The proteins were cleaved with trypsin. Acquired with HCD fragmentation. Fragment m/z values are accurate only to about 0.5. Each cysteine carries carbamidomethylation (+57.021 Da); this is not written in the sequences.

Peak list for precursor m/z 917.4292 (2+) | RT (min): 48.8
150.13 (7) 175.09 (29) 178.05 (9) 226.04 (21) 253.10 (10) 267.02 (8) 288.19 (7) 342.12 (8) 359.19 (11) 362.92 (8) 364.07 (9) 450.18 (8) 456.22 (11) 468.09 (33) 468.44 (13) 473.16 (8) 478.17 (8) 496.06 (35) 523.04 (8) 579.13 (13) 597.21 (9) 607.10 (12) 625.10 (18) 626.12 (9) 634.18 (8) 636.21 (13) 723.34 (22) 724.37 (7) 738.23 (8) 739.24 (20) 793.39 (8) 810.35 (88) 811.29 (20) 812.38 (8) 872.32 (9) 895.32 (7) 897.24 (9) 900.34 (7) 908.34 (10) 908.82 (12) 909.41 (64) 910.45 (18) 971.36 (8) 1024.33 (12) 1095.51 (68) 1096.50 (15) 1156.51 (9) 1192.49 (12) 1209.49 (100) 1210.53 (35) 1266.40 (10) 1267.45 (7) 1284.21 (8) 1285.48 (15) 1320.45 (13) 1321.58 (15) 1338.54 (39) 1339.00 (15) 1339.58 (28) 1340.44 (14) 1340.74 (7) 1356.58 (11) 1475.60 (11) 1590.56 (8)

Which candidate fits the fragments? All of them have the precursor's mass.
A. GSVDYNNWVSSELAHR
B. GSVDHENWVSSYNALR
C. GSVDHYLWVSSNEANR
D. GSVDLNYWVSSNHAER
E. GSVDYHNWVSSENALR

B, GSVDHENWVSSYNALR. Count of matched b and y ions: 11 for A, 18 for B, 7 for C, 8 for D and 7 for E.

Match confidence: confident, 99%
Peak annotations:
y(1) 175.09
b(3)-H2O 226.04
y(2) 288.19
y(3)-NH3 or b(4)-NH3 342.12
y(3) or b(4) 359.19
y(4)-NH3 456.22
a(5) 468.09
y(4) 473.16
b(5)-H2O 478.17
b(5) 496.06
a(6) 597.21
b(6)-H2O 607.10
b(6) 625.10
b(6) M+1 626.12
y(5) 636.21
y(6) 723.34
y(6) M+1 724.37
y(12)++ or b(13)++ 738.23
b(7) 739.24
y(7)-NH3 793.39
y(7) 810.35
y(7) M+1 811.29
y(8) 909.41
y(8) M+1 910.45
b(9) 1024.33
y(9) 1095.51
y(9) M+1 1096.50
y(10)-NH3 1192.49
y(10) 1209.49
y(10) M+1 1210.53
y(11)-NH3 1321.58
y(11) 1338.54
y(12) or b(13) 1475.60
y(13) 1590.56